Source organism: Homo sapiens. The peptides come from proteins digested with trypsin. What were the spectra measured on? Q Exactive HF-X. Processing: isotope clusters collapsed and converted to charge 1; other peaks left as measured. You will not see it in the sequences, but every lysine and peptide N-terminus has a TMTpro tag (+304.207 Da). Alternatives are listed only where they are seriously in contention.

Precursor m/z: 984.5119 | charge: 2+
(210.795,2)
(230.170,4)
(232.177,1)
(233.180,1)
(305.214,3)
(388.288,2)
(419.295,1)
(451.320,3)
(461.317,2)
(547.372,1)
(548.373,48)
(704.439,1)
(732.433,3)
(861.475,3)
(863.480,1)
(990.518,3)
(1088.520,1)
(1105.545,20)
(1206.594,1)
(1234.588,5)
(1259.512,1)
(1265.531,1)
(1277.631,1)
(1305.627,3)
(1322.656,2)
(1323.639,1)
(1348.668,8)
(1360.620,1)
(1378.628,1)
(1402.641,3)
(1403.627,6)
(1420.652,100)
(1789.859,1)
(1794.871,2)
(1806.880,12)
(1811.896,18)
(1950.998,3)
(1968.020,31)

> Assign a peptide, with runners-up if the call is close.
RAAEEEDEADPK 99%

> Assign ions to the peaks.
m/z 305.214: whole tag
m/z 451.320: y1
m/z 461.317: b1
m/z 548.373: y2
m/z 704.439: a4
m/z 732.433: b4
m/z 861.475: b5
m/z 863.480: y5
m/z 990.518: b6
m/z 1088.520: b7-NH3
m/z 1105.545: b7
m/z 1206.594: a8
m/z 1234.588: b8
m/z 1277.631: a9
m/z 1305.627: b9
m/z 1402.641: b10-H2O
m/z 1403.627: b10-NH3
m/z 1420.652: b10
m/z 1968.020: parent